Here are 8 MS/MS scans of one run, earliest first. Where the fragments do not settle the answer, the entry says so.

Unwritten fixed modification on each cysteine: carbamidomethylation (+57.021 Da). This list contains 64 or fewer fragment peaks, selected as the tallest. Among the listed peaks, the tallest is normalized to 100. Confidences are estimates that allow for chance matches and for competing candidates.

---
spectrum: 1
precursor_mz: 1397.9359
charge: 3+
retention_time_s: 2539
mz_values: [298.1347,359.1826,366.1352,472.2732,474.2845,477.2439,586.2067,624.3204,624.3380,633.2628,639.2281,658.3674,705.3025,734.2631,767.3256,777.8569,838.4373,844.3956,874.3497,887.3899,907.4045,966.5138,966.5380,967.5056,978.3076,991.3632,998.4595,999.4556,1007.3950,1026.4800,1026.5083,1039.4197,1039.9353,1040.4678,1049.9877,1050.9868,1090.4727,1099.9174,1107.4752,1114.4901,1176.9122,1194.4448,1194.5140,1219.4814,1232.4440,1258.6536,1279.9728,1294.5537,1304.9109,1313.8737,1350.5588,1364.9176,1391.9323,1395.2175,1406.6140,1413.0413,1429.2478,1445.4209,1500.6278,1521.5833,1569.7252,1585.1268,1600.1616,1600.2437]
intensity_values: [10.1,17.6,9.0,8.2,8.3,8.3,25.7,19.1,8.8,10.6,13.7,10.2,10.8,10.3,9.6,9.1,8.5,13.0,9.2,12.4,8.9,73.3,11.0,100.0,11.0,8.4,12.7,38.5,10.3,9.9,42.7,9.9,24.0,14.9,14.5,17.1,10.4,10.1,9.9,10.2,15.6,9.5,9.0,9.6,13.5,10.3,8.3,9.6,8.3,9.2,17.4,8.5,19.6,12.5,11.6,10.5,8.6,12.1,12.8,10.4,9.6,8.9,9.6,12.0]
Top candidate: APTPVSASSEVS(ph)PESQEDSETPAEEDSGSEQPPNSVLPDK via the M+1 peak
Probability: 0.20
Next best: APTPVSASSEVSPESQEDSET(ph)PAEEDSGSEQPPNSVLPDK via the M+1 peak (0.10); APTPVSASSEVSPESQEDS(ph)ETPAEEDSGSEQPPNSVLPDK via the M+1 peak (0.05); APT(ph)PVSASSEVSPESQEDSETPAEEDSGSEQPPNSVLPDK via the M+1 peak (0.05)
Same sequence; the site is what is uncertain.
Labelled peaks under the best match:
472.2732	y4
624.3380	b7
658.3674	y6
966.5138	y9
998.4595	y19^2+
1026.5083	b11
1040.4678	y20-NH3^2+
1364.9176	precursor-H3PO4^3+
1391.9323	precursor-NH3^3+
1569.7252	y15

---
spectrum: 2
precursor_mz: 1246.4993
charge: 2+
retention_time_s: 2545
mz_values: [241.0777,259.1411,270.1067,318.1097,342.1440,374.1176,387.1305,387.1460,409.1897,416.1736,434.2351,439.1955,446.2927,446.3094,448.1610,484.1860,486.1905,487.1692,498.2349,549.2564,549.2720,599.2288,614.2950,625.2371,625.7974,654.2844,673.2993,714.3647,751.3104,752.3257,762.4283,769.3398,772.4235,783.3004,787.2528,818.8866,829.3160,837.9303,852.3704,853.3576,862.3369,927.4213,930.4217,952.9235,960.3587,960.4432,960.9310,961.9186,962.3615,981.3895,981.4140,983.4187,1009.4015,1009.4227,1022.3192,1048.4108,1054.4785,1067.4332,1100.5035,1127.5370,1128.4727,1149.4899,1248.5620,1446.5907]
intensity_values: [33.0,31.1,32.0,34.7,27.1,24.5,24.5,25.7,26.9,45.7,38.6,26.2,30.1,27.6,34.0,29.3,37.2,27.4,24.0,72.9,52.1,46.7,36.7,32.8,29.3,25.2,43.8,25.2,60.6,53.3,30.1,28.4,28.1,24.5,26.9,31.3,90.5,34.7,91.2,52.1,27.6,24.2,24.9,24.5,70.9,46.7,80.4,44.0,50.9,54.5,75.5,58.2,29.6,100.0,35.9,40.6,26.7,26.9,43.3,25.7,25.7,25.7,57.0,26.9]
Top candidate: TEEDPEGAMSVVS(ph)VETSDDGTTR
Probability: 0.98
Labelled peaks:
259.1411	y2-NH3
374.1176	int EED
434.2351	y4
549.2564	y5
751.3104	y7
818.8866	y16-H3PO4^2+
829.3160	b8
852.3704	y8
960.3587	b9
960.4432	y19-H3PO4^2+
981.4140	y9
1009.4227	y19^2+
1128.4727	b11-H2O
1149.4899	y11-H3PO4
1248.5620	y12-H3PO4

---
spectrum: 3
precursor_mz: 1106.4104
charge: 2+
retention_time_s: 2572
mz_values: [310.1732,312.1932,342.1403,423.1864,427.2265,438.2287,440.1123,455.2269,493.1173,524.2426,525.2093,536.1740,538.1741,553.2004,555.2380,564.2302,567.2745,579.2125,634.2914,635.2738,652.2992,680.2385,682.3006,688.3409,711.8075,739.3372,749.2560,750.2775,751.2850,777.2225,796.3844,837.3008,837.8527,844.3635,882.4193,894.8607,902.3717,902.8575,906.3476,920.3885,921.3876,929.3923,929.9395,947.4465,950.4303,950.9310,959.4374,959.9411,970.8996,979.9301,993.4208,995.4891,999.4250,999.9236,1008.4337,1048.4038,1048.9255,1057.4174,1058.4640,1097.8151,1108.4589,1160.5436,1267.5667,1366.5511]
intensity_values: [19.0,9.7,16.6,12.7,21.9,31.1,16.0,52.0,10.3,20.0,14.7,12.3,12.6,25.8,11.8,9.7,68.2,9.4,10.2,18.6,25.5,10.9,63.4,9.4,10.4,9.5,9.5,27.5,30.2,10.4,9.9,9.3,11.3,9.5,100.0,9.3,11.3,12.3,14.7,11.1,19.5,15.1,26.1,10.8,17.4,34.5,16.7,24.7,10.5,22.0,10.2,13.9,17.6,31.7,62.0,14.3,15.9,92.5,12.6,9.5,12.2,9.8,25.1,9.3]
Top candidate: TGS(ph)NIS(ph)GASS(ph)DISLDEQYK
Probability: 0.55
Next best: T(ph)GSNIS(ph)GASS(ph)DISLDEQYK (0.15); TGS(ph)NIS(ph)GAS(ph)SDISLDEQYK (0.10); TGS(ph)NISGAS(ph)S(ph)DISLDEQYK (0.10)
Same sequence; the site is what is uncertain.
Labelled peaks under the best match:
310.1732	y2
342.1403	b4-H3PO4
438.2287	y3
440.1123	b4
455.2269	b5-H3PO4
536.1740	b5-NH3
553.2004	b5
567.2745	y4
682.3006	y5
750.2775	b8-H3PO4
777.2225	b7
837.3008	b9-H3PO4
837.8527	y15-H3PO4^2+
882.4193	y7
995.4891	y8
1057.4174	precursor-H3PO4^2+

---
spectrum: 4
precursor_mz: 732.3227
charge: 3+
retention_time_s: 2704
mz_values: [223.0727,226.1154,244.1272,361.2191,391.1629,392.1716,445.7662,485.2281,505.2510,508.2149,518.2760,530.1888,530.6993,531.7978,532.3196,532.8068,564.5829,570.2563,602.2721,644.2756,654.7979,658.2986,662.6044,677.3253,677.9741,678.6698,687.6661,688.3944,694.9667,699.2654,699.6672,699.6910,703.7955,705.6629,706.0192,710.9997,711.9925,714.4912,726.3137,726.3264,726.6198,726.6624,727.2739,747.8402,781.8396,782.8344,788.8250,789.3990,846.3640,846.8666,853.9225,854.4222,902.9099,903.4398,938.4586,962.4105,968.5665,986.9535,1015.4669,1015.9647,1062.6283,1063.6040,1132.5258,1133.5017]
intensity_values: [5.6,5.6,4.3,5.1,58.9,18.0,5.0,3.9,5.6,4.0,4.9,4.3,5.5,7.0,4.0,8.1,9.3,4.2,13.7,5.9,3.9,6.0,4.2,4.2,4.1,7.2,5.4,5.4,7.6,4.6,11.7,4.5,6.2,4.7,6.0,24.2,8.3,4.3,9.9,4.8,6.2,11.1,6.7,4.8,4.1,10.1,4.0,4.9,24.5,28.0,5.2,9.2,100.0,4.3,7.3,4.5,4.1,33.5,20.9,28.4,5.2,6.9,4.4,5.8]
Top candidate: LSSES(ph)HHGGSPIHWVLPAGM(ox)
Probability: 0.25
Next best: LS(ph)SESHHGGSPIHWVLPAGM(ox) (0.20); LSS(ph)ESHHGGSPIHWVLPAGM(ox) (0.20); LSSESHHGGS(ph)PIHWVLPAGM(ox) (0.20)
Same sequence; the site is what is uncertain.
Labelled peaks under the best match:
223.0727	y2
391.1629	y4
530.1888	b10^2+
654.7979	b13-H3PO4^2+
699.6672	precursor-H3PO4^3+
703.7955	b13^2+
726.3264	precursor-H2O^3+
726.6624	precursor-NH3^3+
747.8402	b14-H3PO4^2+
789.3990	y7
846.3640	b15^2+
846.8666	b15^2+ isotope
853.9225	b16-H3PO4^2+
854.4222	b16-H3PO4^2+ isotope
902.9099	b16^2+
986.9535	b18^2+
1015.4669	b19^2+
1015.9647	b19^2+ isotope

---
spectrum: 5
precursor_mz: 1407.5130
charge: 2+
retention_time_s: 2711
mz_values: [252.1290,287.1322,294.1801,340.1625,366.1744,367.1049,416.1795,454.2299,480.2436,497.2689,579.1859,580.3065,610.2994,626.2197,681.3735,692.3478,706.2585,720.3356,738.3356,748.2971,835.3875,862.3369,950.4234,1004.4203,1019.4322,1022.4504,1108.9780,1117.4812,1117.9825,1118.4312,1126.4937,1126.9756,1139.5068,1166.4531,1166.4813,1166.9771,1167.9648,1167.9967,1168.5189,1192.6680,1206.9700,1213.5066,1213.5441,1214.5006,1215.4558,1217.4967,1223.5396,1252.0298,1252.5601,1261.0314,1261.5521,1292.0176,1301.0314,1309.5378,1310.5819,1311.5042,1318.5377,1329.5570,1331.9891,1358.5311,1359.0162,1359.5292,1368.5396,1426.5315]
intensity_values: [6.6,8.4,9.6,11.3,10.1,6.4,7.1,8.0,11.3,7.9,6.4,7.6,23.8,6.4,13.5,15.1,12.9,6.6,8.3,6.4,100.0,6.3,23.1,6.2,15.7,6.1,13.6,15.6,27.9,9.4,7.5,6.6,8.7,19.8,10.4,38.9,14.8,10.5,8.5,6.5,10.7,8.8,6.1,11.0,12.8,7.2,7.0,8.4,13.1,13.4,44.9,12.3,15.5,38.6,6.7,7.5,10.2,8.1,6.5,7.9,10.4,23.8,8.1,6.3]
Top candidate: GQTPLT(ph)EGS(ph)EDLDGHS(ph)DPEESFAR
Probability: 0.65
Labelled peaks:
287.1322	b3
366.1744	b4-H2O
480.2436	b5-NH3
497.2689	b5
580.3065	b6-H3PO4
720.3356	y6-H2O
738.3356	y6
835.3875	y7
950.4234	y8
1019.4322	y9-H3PO4
1213.5066	y11-H3PO4
1214.5006	y11-H3PO4 isotope
1215.4558	y21-H3PO4^2+
1311.5042	y11
1358.5311	precursor-H3PO4^2+
1426.5315	y12

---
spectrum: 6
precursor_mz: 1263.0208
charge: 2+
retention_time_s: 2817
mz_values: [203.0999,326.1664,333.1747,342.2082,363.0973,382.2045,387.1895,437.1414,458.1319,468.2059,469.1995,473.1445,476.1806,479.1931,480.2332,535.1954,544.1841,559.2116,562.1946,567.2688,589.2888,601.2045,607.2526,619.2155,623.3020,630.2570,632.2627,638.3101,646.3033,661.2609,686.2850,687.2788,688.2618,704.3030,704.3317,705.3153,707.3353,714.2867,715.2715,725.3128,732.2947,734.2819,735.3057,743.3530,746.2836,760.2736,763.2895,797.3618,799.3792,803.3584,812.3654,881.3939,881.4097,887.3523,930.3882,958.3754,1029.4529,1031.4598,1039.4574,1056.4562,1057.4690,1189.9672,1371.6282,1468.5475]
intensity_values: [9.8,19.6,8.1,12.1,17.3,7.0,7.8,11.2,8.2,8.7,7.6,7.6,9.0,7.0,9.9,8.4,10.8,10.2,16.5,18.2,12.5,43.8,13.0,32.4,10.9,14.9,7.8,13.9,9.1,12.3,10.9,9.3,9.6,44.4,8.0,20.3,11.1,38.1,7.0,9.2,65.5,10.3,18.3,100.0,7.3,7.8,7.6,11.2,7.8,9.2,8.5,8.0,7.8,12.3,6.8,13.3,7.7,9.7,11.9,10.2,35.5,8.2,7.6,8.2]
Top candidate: SCDGAAGLPEVPAESSSS(ph)PPGSEVAS
Probability: 0.60
Next best: SCDGAAGLPEVPAES(ph)SSSPPGSEVAS (0.10); SCDGAAGLPEVPAESSS(ph)SPPGSEVAS (0.10); SCDGAAGLPEVPAESS(ph)SSPPGSEVAS (0.10)
Same sequence; the site is what is uncertain.
Labelled peaks under the best match:
363.0973	b3
387.1895	y4-H2O
468.2059	int PPGSE
473.1445	b5-H2O
544.1841	b6-H2O
562.1946	b6
601.2045	b7-H2O
619.2155	b7
623.3020	int PEVPAE
646.3033	y7
704.3030	a8
714.2867	b8-H2O
732.2947	b8
743.3530	y8
812.3654	y9-H3PO4
958.3754	b10
1039.4574	b11-H2O
1057.4690	b11

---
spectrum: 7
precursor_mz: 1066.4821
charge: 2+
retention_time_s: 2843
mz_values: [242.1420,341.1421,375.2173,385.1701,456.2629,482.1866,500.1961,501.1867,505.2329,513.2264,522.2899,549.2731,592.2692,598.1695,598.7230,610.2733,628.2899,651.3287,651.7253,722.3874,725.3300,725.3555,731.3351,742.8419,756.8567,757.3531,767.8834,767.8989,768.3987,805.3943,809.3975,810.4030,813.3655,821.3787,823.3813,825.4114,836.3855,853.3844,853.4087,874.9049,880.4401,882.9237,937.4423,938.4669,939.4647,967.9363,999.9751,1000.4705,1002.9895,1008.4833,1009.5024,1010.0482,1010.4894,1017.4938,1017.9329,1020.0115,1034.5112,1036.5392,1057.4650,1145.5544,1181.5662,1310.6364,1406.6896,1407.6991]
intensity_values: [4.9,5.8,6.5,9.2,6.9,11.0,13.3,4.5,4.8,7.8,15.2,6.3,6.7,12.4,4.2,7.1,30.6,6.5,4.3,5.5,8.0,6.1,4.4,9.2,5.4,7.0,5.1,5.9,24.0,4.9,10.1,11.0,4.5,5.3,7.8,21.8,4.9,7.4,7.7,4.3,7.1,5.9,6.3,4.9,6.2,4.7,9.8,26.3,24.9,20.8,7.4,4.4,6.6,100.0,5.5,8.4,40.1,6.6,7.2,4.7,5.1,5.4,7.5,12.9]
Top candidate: S(ph)SLDDKPQFPGASAEFIDK
Probability: 0.70
Next best: SS(ph)LDDKPQFPGASAEFIDK (0.25)
Same sequence; the site is what is uncertain.
Labelled peaks under the best match:
375.2173	y3
385.1701	b4-H3PO4
500.1961	b5-H3PO4
513.2264	int PGASAE
522.2899	y4
549.2731	b10-H3PO4^2+
598.1695	b5
628.2899	b6-H3PO4
651.3287	y5
725.3555	b7-H3PO4
756.8567	b15-H3PO4^2+
757.3531	b15-H3PO4^2+ isotope
767.8989	y14^2+
809.3975	y7
825.4114	y15^2+
853.4087	b8-H3PO4
880.4401	y8
882.9237	y16^2+
939.4647	y17^2+
1000.4705	b9-H3PO4
1017.4938	precursor-H3PO4^2+
1034.5112	y10
1057.4650	precursor-H2O^2+
1181.5662	y11
1406.6896	y13

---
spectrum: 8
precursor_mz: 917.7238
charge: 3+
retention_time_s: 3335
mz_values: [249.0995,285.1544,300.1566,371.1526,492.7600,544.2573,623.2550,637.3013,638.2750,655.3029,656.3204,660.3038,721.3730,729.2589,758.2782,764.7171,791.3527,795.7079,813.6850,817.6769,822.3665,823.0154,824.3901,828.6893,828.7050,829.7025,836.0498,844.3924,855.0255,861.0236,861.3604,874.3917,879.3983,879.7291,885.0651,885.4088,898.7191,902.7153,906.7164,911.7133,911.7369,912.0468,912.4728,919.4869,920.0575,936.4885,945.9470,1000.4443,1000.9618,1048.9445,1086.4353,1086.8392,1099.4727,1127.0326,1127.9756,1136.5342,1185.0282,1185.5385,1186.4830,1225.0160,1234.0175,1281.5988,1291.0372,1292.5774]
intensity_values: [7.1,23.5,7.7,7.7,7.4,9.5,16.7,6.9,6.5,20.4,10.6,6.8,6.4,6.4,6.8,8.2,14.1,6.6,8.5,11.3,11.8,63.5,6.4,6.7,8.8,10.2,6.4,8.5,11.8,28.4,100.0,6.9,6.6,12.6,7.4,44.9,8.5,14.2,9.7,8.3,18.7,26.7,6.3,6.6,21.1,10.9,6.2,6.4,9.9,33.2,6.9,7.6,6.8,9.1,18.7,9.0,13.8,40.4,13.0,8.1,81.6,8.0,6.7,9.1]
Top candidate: GLNPDGTPALSTLGGFS(ph)PAS(ph)KPSS(ph)PR
Probability: 0.65
Next best: GLNPDGTPALSTLGGFS(ph)PAS(ph)KPS(ph)SPR (0.20)
Same sequence; the site is what is uncertain.
Labelled peaks under the best match:
285.1544	b3
371.1526	int PDGT
623.2550	y5
637.3013	b7-H2O
638.2750	b7-NH3
655.3029	b7
729.2589	y12^2+
823.0154	y23^3+
861.0236	y24^3+
885.0651	precursor-H3PO4^3+
898.7191	y25^3+
911.7369	precursor-H2O^3+
912.0468	precursor-NH3^3+
936.4885	b10
1048.9445	y19^2+
1086.4353	y9
1099.4727	y20^2+
1127.9756	y21^2+
1185.0282	y23-H3PO4^2+
1225.0160	y23-H2O^2+
1234.0175	y23^2+
1291.0372	y24^2+

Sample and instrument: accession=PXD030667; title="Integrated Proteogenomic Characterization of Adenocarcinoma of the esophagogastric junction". The sample derives from Homo sapiens. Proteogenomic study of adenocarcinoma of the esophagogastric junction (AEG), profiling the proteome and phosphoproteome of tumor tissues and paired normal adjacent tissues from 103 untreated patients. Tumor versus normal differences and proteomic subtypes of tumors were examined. Digestion protease: trypsin. Note that the instrument was autoflex.